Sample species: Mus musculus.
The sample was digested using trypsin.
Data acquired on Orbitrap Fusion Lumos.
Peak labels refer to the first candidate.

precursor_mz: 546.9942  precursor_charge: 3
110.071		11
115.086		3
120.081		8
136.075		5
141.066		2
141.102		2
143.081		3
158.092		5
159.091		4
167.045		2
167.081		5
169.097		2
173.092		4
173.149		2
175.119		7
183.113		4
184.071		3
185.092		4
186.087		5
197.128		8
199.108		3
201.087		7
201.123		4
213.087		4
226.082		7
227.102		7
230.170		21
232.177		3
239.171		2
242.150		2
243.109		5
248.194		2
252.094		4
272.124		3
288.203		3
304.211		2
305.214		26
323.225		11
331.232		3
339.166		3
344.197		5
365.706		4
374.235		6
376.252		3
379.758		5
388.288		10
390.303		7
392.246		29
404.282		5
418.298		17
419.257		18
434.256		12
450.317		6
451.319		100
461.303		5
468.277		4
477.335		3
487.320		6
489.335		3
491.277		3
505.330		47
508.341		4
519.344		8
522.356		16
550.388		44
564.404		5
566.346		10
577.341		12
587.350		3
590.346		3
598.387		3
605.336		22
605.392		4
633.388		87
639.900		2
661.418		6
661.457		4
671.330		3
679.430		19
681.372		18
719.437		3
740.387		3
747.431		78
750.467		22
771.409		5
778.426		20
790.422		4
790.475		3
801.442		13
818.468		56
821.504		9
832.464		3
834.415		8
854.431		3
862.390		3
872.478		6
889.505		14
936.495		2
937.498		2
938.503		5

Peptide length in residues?
The peptide has 10 residues.

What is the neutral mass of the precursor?
With 1.00728 as the proton mass, (m/z − 1.00728) × 3 = 1637.961 Da.

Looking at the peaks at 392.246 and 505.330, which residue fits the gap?
The gap amounts to 113.084; the matching residue is leucine or isoleucine (L/I) at residue mass 113.084.

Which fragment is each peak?
451.319 y1 +K[TMTpro] | 550.388 y2 +V | 679.430 y3 +E | 750.467 y4 +A | 821.504 y5 +A | 392.246 b1 +[TMTpro]-S | 505.330 b2 +L | 633.388 b3 +Q | 747.431 b4 +N | 818.468 b5 +A | 889.505 b6 +A | 661.418 y3-H2O | 487.320 b2-H2O | 801.442 b5-NH3 | 872.478 b6-NH3 | 477.335 a2 | 605.392 a3 | 719.437 a4 | 790.475 a5 | 115.086 internal AA-CO | 143.081 internal AA | 158.092 internal NA-CO | 173.092 internal AE-CO | 186.087 internal NA | 201.087 internal AE | 242.150 internal LQ | 243.109 internal QN | 272.124 internal AAE | 305.214 cleaved tag

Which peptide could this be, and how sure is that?
[TMTpro]-SLQNAAAEVK[TMTpro] [99%]

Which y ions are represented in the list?
y1, y2, y3, y4 and y5.

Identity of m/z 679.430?
m/z: 679.430 | Ion: y3 | Description: the last 3 residues (EVK), charge 1+

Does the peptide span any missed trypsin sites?
None present.